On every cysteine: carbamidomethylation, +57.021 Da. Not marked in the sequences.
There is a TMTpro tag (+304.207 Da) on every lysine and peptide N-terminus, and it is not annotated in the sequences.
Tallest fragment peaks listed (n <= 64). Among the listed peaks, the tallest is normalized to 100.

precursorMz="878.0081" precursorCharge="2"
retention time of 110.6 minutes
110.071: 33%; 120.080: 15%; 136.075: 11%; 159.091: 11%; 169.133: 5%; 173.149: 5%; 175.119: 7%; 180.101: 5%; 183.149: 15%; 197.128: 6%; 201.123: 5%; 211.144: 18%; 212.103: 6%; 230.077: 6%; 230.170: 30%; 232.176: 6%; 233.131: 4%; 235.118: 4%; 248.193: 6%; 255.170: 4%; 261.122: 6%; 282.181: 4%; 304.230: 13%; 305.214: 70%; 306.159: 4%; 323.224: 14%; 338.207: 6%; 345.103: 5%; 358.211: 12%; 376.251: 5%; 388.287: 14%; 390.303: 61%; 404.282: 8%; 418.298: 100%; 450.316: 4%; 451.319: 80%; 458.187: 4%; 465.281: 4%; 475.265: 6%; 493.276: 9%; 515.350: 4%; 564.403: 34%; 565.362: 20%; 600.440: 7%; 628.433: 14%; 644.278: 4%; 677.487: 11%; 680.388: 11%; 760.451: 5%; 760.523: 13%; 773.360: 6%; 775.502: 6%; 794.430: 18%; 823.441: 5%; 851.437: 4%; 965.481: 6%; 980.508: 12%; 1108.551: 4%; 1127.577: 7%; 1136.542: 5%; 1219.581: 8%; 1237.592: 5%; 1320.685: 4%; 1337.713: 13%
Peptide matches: {"LPLFWNDNK": "very strong, 99%"}
Modifications: only the fixed ones
Monoisotopic mass: 1754.0012 Da
Precursor error: +0.2 ppm
Intensity explained: 59%
Cleavages seen: 8 of 8
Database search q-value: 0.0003
Protein: Carboxypeptidase M (Cpm, Q80V42)
Position in protein: 293-301
Protein's organism: Mus musculus
Precursor neutral mass: 1754.002 Da
Order not shown by the fragments: none
Peaks accounted for:
418.30  b1
451.32  y1
305.21  whole tag
390.30  a1
565.36  y2
211.14  internal PL
794.43  y4
183.15  internal PL-28
120.08  immonium F
628.43  b3
1337.71  y8
980.51  y5
358.21  internal PLF
159.09  immonium W
680.39  y3
1127.58  y6
600.44  a3
775.50  b4
230.08  internal ND
773.36  internal PLFWND
1320.69  y8-17
515.35  b2

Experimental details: The sample was prepared from Mus musculus. Recorded for this sample: material: chondrocytes; extract: total protein (unenriched); fraction: 01. Digested with trypsin. The data come from Orbitrap Fusion Lumos.